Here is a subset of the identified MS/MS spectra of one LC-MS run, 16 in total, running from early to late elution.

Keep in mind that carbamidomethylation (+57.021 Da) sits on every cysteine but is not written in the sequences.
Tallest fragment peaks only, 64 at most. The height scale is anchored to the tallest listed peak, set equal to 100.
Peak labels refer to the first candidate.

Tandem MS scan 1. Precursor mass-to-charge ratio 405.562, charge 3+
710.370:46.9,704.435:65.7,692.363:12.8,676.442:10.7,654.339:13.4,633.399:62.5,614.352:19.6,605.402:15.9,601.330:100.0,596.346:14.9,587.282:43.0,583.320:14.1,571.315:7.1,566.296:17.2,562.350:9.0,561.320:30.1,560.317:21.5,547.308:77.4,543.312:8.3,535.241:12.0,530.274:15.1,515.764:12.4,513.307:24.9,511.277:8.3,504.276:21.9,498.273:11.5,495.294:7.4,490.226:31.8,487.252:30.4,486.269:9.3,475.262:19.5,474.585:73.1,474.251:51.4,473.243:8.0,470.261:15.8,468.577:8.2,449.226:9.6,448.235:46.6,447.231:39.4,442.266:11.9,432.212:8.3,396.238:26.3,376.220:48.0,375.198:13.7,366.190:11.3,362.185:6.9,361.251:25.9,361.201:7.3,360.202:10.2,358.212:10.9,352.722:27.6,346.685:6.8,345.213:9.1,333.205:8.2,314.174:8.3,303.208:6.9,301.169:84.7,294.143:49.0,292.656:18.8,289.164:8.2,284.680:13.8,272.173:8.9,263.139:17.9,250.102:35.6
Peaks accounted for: y4 at 376.220 | y5 +Q at 504.276 | y6 +P at 601.330 | y6++ at 301.169 | b4 at 442.266 | b5 +A at 513.307 | b6 +T at 614.352 | y4-H2O at 358.212 | y5-H2O at 486.269 | y5-NH3 at 487.252 | y6-H2O at 583.320 | y6-NH3++ at 292.656 | b5-H2O at 495.294 | b6-H2O at 596.346 | internal LEA at 314.174
Assignment: AKLEATPQGTAK, very likely, 90%
Order taken from the database: A1-E4, G9-K12
Likely interfering peptide: KVMGGGTPDEAR, charge 3, m/z 406.54; its peaks: y3 at 375.198 | y4 at 490.226 | b6 at 530.274 | y5 at 587.282

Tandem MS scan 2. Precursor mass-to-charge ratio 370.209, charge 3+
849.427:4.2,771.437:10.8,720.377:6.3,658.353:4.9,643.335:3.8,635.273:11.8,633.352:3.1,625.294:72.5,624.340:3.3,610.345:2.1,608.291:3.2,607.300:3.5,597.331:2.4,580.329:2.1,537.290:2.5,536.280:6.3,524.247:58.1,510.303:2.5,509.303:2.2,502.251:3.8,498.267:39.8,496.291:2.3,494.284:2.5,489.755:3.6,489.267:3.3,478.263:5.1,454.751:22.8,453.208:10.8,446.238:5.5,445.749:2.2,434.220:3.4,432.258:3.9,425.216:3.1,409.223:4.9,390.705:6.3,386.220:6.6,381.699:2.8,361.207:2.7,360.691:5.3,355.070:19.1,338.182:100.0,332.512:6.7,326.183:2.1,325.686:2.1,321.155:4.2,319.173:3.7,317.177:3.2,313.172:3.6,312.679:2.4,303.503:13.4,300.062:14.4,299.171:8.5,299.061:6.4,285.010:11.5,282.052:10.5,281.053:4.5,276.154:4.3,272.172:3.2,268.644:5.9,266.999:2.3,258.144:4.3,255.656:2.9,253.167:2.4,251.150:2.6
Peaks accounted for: y2 +EK at 276.154 | y4 +PE at 502.251 | y5 +R at 658.353 | y6 +L at 771.437 | y6++ at 386.220 | y7++ +H at 454.751 | y7+++ at 303.503 | y8++ +S at 498.267 | y8+++ at 332.512 | b3 +LSH at 338.182 | y2-H2O at 258.144 | y7-H2O++ at 445.749 | y7-NH3++ at 446.238 | y8-H2O++ at 489.267 | y8-NH3++ at 489.755 | internal SHLR at 494.284 | internal LRPE at 496.291
Assignment: LSHLRPEEK, near certain, 99%
Order taken from the database: P6-E7, E8-K9

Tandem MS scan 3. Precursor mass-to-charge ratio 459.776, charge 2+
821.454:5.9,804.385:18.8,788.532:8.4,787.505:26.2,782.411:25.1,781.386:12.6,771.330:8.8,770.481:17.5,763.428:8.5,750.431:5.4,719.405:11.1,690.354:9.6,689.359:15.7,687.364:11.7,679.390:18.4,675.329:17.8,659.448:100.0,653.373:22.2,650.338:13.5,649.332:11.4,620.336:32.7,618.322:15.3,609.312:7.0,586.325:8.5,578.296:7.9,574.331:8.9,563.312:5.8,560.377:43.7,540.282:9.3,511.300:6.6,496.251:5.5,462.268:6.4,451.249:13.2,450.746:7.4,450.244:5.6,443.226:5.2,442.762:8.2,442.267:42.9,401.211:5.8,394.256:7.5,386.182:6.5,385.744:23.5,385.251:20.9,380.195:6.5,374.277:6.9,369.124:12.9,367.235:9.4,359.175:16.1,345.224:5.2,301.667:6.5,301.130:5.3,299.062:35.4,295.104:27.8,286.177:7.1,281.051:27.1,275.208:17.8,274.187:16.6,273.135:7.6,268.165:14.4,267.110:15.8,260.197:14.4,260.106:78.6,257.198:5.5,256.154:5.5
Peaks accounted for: y2 +KK at 275.208 | y3 +V at 374.277 | y5 +VS at 560.377 | y6 +V at 659.448 | y7 +Q at 787.505 | y7++ at 394.256 | b2 +MQ at 260.106 | b3 +V at 359.175 | y2-H2O at 257.198 | y7-NH3 at 770.481 | y7-H2O++ at 385.251 | y7-NH3++ at 385.744 | internal VVS-H2O at 268.165 | internal VVS at 286.177
Assignment: MQVVSVKK, near certain, 99%
Order taken from the database: V4-S5

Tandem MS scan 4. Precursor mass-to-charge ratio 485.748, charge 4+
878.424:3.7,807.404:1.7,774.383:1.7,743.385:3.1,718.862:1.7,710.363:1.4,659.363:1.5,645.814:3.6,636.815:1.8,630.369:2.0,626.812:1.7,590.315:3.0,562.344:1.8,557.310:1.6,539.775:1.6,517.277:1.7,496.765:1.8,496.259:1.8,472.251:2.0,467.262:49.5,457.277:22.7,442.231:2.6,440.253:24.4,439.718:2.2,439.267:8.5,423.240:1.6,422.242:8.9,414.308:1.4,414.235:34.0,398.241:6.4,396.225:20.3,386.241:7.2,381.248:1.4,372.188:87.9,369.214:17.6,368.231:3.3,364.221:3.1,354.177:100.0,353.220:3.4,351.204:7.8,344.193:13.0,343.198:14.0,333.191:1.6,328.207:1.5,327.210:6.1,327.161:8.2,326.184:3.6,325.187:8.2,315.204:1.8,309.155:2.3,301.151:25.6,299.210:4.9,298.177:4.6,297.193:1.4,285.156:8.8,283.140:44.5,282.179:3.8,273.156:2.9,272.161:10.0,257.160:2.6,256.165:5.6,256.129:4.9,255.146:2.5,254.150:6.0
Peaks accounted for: y2 +WK at 333.191 | y6 at 807.404 | y7 +A at 878.424 | y7++ at 439.718 | y8++ +L at 496.259 | y9++ +S at 539.775 | b3 +ALA at 256.165 | y11-NH3++ at 645.814 | y12-H2O++ at 718.862 | b7-H2O at 743.385 | y8++ isotope at 496.765
Assignment: ALATEFQTSLAEAHHWK, very likely, 90%
Order taken from the database: A1-A3, T4-T8, E12-H15, W16-K17

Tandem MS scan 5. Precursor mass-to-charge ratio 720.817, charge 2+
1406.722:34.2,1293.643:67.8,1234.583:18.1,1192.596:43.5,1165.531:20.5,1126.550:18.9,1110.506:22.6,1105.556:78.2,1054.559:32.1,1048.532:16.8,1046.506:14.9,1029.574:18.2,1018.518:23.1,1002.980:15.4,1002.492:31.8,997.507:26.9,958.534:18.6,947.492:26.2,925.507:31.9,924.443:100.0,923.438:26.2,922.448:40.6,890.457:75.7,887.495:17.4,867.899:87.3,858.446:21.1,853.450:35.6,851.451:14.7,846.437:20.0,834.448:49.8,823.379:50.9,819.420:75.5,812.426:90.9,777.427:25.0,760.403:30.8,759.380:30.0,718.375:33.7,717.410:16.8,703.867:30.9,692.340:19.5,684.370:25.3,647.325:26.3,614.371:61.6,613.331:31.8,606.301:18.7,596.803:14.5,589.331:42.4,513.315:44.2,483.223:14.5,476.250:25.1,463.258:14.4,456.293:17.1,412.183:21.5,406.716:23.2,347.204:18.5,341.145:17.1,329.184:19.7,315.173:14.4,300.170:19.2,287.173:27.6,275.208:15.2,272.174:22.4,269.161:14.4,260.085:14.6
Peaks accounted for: y6 at 692.340 | y7 +M at 823.379 | y8 +V at 922.448 | y10 +GM at 1110.506 | b3 +GSD at 260.085 | y7-CH4SO at 759.380 | y8-CH4SO at 858.446 | y10-CH4SO at 1046.506
Assignment: GSDAGMVMAELM[Oxidation]GR, very likely, 85%
Order taken from the database: G1-D3, G5-M6, A9-R14
Likely interfering peptide: VRDLEAQLESQATELETAR, charge 3, m/z 720.37; its peaks: y3 at 347.204 | y5 at 589.331 | b5 at 613.331 | b6 at 684.370 | y6 at 718.375 | b7 at 812.426 | y7 at 819.420 | y8 at 890.457 | b8 at 925.507 | y9 at 1018.518 | y11 at 1234.583

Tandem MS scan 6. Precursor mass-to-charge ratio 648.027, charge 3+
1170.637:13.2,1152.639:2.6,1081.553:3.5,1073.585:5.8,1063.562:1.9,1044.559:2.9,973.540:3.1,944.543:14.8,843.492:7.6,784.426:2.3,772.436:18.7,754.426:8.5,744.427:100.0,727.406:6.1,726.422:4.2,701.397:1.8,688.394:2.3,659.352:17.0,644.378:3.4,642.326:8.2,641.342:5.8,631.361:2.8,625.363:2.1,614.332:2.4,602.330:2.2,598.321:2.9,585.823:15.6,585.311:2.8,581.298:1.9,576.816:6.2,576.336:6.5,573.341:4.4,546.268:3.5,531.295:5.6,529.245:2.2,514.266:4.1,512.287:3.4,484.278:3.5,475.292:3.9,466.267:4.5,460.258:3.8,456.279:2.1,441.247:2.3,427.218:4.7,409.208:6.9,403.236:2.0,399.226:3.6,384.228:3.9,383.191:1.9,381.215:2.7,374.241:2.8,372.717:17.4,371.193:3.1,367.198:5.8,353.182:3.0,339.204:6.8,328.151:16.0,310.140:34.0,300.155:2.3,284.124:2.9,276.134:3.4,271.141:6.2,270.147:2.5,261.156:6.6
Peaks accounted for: y2 +NK at 261.156 | y3 +L at 374.241 | y4 +T at 475.292 | y5 +T at 576.336 | y7 +PA at 744.427 | y7++ at 372.717 | y8 +V at 843.492 | y9 +T at 944.543 | y10 +E at 1073.585 | y11 +P at 1170.637 | y11++ at 585.823 | b3 +QAA at 271.141 | b4 +I at 384.228 | b5 +F at 531.295 | b6 +A at 602.330 | b7 +G at 659.352 | b8 +L at 772.436 | y7-H2O at 726.422 | y7-NH3 at 727.406 | y11-H2O at 1152.639 | y11-H2O++ at 576.816 | b4-NH3 at 367.198 | b5-NH3 at 514.266 | b7-H2O at 641.342 | b7-NH3 at 642.326 | b8-H2O at 754.426 | a7 at 631.361 | internal PAT at 270.147 | internal FAG at 276.134 | internal PET-H2O at 310.140 | internal PET at 328.151 | internal AGLP at 339.204 | internal PATT at 371.193 | internal AAIF at 403.236 | internal PETV at 427.218 | internal PATTL at 484.278 | internal PATTLN at 598.321
Assignment: QAAIFAGLPETVPATTLNK, near certain, 99%
Order taken from the database: Q1-A3, P13-A14, N18-K19

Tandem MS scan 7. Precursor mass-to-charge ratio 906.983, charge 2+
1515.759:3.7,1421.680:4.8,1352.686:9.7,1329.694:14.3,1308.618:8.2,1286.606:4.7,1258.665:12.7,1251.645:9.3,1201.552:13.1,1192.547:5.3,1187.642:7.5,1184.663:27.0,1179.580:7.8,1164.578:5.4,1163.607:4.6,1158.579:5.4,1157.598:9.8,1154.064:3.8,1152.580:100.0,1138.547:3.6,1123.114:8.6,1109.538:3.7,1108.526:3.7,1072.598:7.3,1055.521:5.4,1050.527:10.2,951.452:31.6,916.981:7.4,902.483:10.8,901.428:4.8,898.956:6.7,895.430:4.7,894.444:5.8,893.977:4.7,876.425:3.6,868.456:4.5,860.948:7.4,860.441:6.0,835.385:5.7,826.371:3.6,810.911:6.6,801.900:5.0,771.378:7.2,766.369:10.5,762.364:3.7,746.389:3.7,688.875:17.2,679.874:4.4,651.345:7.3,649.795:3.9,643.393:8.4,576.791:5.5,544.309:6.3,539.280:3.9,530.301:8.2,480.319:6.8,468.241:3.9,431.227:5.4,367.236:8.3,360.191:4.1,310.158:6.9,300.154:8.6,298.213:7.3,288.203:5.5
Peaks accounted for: y6 at 771.378 | y9 +GQV at 1055.521 | y10 +P at 1152.580 | y10++ at 576.791 | y11 +V at 1251.645 | y12 +T at 1352.686 | y13 +Y at 1515.759 | b3 +LAL at 298.213 | b5-H2O at 544.309
Assignment: LALYTVPGQVFYNATR, very likely, 90%
Order taken from the database: L1-L3, G8-V10, F11-R16

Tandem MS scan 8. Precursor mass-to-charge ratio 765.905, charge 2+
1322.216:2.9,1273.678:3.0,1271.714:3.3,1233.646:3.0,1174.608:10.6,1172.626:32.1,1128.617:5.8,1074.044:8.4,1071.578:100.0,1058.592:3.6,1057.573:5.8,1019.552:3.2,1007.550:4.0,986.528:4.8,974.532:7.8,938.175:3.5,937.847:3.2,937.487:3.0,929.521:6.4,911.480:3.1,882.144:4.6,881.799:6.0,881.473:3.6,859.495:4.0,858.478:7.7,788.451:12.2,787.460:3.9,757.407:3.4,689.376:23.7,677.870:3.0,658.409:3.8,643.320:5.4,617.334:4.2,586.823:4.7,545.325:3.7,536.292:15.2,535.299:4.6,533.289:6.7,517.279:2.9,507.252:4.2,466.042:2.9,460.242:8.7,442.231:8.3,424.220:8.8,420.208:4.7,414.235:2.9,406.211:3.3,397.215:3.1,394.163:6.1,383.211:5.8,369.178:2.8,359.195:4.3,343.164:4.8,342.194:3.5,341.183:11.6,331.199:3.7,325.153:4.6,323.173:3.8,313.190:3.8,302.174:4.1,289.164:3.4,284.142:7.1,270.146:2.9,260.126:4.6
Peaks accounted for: y3 +GGR at 289.164 | y4 +M at 420.208 | y5 +I at 533.289 | y7 +GV at 689.376 | y8 +V at 788.451 | y9 +W at 974.532 | y10 +P at 1071.578 | y10++ at 536.292 | y11 +T at 1172.626 | y11++ at 586.823 | y12 +V at 1271.714 | b3 +AST at 260.126 | b4 +V at 359.195 | b5 +T at 460.242 | y13-H2O++ at 677.870 | b4-H2O at 341.183 | b5-H2O at 442.231 | b9-H2O at 881.473 | a4 at 331.199 | precursor-NH3++ at 757.407 | internal PW at 284.142 | internal TVT at 302.174 | internal PWV at 383.211
Assignment: ASTVTPWVGVIMGGR, near certain, 99%
Order taken from the database: A1-T3, G9-V10, G13-R15

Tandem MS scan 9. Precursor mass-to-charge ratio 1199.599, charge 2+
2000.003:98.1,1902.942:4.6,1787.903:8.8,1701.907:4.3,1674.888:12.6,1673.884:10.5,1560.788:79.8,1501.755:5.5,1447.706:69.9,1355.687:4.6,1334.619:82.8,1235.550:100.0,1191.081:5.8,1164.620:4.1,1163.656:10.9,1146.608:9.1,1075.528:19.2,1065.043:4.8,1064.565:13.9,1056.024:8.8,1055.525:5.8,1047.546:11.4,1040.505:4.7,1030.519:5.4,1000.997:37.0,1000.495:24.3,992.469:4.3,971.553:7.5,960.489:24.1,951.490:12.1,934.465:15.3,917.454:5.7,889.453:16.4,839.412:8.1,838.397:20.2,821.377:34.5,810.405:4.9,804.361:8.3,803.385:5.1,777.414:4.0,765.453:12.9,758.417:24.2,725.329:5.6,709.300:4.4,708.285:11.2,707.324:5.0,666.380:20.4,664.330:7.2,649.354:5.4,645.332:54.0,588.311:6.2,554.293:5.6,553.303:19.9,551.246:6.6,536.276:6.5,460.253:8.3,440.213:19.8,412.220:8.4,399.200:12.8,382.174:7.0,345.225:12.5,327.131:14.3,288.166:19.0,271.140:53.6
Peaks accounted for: y3 +AVR at 345.225 | y4 +D at 460.253 | y5 +Q at 588.311 | y6 +G at 645.332 | y7 +I at 758.417 | y8 +M at 889.453 | y9 +A at 960.489 | y10 +D at 1075.528 | y11 +C at 1235.550 | y12 +V at 1334.619 | y13 +L at 1447.706 | y14 +L at 1560.788 | y15 +I at 1673.884 | y16 +N at 1787.903 | y17 +D at 1902.942 | y18 +P at 2000.003 | y18++ at 1000.495 | b3 +GNV at 271.140 | b4 +Q at 399.200 | b7 +PDN at 725.329 | b8 +I at 838.397 | b9 +L at 951.490 | b10 +L at 1064.565 | b11 +V at 1163.656 | y19-H2O++ at 1055.525 | y19-NH3++ at 1056.024 | b4-NH3 at 382.174 | b7-H2O at 707.324 | b7-NH3 at 708.285 | b8-NH3 at 821.377 | b9-NH3 at 934.465 | b10-NH3 at 1047.546 | b11-NH3 at 1146.608 | precursor-NH3++ at 1191.081 | internal PDN at 327.131 | internal VQPD at 440.213 | internal PDNILL at 666.380 | y18++ isotope at 1000.997 | y15 isotope at 1674.888
Assignment: GNVQPDNILLVCDAMIGQDAVR, near certain, 99%
Order taken from the database: G1-V3, A20-R22

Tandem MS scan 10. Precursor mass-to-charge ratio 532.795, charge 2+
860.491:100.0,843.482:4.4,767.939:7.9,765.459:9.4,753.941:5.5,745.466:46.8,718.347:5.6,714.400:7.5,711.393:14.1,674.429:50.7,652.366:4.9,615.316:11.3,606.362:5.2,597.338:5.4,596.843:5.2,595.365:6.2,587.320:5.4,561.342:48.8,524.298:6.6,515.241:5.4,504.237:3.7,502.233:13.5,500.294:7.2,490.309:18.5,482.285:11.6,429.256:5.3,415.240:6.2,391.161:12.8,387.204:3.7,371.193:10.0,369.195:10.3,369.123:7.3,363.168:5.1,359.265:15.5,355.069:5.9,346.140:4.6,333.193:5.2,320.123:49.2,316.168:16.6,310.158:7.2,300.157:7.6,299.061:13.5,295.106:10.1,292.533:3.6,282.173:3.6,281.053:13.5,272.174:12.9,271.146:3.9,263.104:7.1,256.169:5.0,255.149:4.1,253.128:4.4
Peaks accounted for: y3 +LVK at 359.265 | y4 +M at 490.309 | y5 +A at 561.342 | y6 +L at 674.429 | y7 +A at 745.466 | y8 +D at 860.491 | b3 +GFD at 320.123 | b4 +A at 391.161 | a4 at 363.168 | internal FD at 263.104 | internal DAL at 300.157 | internal LAM at 316.168 | internal DALA at 371.193 | internal ALAM at 387.204 | internal AMLV at 415.240 | internal LAML at 429.256
Assignment: GFDALAMLVK, near certain, 99%
Order taken from the database: G1-F2, L8-K10

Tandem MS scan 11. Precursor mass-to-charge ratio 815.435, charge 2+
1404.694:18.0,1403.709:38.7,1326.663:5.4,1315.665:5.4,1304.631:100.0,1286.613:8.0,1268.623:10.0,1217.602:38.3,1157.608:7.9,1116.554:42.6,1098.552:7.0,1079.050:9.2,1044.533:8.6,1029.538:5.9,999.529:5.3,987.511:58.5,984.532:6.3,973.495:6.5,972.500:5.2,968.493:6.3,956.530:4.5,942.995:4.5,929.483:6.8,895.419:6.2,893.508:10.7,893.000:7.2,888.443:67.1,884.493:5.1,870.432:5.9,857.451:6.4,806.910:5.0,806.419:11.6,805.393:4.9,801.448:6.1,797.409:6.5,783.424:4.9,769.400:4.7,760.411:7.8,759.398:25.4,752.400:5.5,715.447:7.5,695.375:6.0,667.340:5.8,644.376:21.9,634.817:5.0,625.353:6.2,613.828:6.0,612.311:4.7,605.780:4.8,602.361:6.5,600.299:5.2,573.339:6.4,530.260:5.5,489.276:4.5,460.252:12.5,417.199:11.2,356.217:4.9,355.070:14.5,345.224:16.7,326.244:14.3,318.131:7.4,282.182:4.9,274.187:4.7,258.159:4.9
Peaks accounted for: y2 +VR at 274.187 | y3 +A at 345.224 | y4 +D at 460.252 | y5 +L at 573.339 | y6 +A at 644.376 | y7 +D at 759.398 | y8 +E at 888.443 | y9 +V at 987.511 | y10 +E at 1116.554 | y11 +T at 1217.602 | y12 +S at 1304.631 | y13 +V at 1403.709 | b3 +LLV at 326.244 | y8-H2O at 870.432 | y10-H2O at 1098.552 | y11-H2O++ at 600.299 | y12-H2O at 1286.613 | b6-H2O at 625.353 | b9-H2O at 968.493 | internal STE at 318.131 | internal VSTE at 417.199
Assignment: LLVSTEVEDALDAVR, near certain, 99%
Order taken from the database: V14-R15

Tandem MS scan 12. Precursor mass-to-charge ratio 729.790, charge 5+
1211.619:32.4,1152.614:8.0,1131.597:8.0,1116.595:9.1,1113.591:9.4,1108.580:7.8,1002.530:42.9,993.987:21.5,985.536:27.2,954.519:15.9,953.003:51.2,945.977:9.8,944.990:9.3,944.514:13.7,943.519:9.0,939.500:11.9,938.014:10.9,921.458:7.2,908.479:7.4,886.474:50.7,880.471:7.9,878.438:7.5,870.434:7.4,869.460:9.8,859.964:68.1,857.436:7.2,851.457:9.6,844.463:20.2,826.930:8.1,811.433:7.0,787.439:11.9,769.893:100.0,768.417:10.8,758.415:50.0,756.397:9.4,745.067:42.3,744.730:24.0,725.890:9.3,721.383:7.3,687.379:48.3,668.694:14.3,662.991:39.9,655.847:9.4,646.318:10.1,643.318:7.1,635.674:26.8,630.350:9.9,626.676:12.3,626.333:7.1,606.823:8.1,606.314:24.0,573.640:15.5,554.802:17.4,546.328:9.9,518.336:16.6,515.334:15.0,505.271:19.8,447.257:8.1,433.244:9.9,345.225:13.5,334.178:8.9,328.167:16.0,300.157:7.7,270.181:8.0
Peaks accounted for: y3 +VAR at 345.225 | y5 +AV at 515.334 | y6 +D at 630.350 | y7 +G at 687.379 | y8 +A at 758.415 | y9 +Q at 886.474 | y10 +V at 985.536 | y11 +Q at 1113.591 | b16++ at 859.964 | b16+++ at 573.640 | b17++ +W at 953.003 | b17+++ at 635.674 | b18++ +V at 1002.530 | b18+++ at 668.694 | b20++ +LD at 1116.595 | b20+++ at 744.730 | b21+++ +A at 768.417 | y9-NH3 at 869.460 | b16-NH3++ at 851.457 | internal AVV at 270.181 | internal EVA at 300.157 | b20+++ isotope at 745.067
Assignment: KGVTLLHVDREVANADWVLDAAGTQVQAGDAVVAR, very likely, 90%
Order taken from the database: K1-D16, L19-D20, A22-T24, A31-V32, V33-R35

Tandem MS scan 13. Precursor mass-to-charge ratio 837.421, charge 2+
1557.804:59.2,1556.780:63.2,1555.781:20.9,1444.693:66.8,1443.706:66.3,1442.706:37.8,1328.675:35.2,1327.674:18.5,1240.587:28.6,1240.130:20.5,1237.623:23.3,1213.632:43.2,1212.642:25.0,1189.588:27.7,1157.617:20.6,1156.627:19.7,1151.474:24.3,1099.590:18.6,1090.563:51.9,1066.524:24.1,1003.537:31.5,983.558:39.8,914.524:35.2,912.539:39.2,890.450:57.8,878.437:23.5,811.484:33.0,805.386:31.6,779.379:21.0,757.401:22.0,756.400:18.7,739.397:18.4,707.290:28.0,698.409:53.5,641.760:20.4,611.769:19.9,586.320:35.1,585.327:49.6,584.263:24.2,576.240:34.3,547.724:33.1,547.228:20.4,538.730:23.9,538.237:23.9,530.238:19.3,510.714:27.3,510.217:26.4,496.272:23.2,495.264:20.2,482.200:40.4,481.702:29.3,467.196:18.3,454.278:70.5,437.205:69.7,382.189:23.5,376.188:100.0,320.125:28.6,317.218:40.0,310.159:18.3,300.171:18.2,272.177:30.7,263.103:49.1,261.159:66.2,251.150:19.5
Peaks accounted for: y8 at 890.450 | y9 +I at 1003.537 | y10 +S at 1090.563 | y11 +F at 1237.623 | b4 at 437.205 | b5 +F at 584.263 | b12-H2O at 1240.587
Assignment: [Gln->pyro-Glu]-QPLDFSINMAASQLR, very likely, 90%
Order taken from the database: Q1-D4, N8-R15
Likely interfering peptide: IFDFGPAGSDHEGPNMILDDGGDATLLMHLGK, charge 4, m/z 835.90; its peaks: b2 at 261.159 | y3 at 317.218 | b3 at 376.188 | y4 at 454.278 | b8 at 805.386 | y7 at 811.484 | y12 at 1212.642 | y15 at 1555.781

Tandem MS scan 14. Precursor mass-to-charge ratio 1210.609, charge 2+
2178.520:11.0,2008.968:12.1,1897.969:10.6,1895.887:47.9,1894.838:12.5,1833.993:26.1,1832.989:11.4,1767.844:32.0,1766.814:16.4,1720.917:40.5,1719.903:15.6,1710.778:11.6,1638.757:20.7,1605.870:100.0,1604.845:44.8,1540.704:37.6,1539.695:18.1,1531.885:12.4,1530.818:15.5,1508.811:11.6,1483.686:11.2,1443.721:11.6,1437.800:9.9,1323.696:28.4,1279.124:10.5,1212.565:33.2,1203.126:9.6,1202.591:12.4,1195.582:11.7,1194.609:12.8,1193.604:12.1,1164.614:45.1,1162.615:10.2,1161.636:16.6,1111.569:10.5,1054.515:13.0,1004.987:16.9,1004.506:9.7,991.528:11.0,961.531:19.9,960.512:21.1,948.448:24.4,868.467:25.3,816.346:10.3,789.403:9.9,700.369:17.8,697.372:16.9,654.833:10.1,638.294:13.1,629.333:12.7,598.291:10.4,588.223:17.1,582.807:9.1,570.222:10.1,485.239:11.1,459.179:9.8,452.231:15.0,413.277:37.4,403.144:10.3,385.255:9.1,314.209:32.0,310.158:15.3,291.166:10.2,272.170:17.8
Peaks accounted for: y2 +PR at 272.170 | y3 +I at 385.255 | y6 +EAD at 700.369 | y8 +FI at 960.512 | y11 +YTV at 1323.696 | y14 +PAL at 1604.845 | y15 +D at 1719.903 | y16 +L at 1832.989 | b4 at 403.144 | b6 +GQ at 588.223 | b8 +LD at 816.346 | b6-H2O at 570.222
Assignment: ESDAGQLDPALYTVFIEADIPR, very likely, 90%
Order taken from the database: E1-A4, G5-Q6, P9-L11, Y12-V14, F15-I16, E17-D19, P21-R22

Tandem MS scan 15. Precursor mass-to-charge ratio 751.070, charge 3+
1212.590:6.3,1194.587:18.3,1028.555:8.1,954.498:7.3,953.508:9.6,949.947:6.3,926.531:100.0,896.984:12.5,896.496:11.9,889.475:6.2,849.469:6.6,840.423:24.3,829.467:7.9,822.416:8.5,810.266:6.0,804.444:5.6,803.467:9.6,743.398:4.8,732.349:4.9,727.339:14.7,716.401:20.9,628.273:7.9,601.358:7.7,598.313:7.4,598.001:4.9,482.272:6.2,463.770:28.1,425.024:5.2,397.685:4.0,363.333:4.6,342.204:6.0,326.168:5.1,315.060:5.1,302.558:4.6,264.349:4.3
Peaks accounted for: y6 at 716.401 | y8 +PL at 926.531 | y8++ at 463.770 | b5 at 628.273 | b6 +V at 727.339 | b7 +L at 840.423 | b8 +L at 953.508 | b11 +DGS at 1212.590 | y15-H2O++ at 803.467 | b7-H2O at 822.416 | b11-H2O at 1194.587 | internal PLD at 326.168 | internal LLD at 342.204
Assignment: EFHDVVLLDGSLPLDILEAR, very likely, 90%
Order taken from the database: E1-V5, D9-S11, P13-L14, D15-R20

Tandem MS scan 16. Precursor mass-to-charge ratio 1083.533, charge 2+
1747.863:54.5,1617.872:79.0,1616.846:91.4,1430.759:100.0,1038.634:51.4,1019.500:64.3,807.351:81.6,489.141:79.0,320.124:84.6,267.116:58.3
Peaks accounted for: y7 at 807.351 | y9 +VL at 1019.500 | y14 at 1430.759 | y16 +GE at 1616.846 | y17 +M at 1747.863 | b3 +DGF at 320.124
Assignment: DGFVMGEGAGILVLEEMEAAK, very likely, 90%
Order taken from the database: D1-F3, G6-E7, G8-L12, V13-L14, E15-K21

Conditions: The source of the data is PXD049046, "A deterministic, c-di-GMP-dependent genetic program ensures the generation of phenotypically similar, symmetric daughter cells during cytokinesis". In terms of species, the sample is from Myxococcus xanthus. Sample conditions: material: cells; treatment: biotin 100 µM and cephalexin 35 µg/ml; time: 4 h; medium: 1% CTT liquid medium; extract: streptavidin enrichment of biotinylated proteins, on-bead tryptic digest. The proteins underwent trypsin digestion. Instrument used: Orbitrap Exploris 480. Fragmentation used: HCD.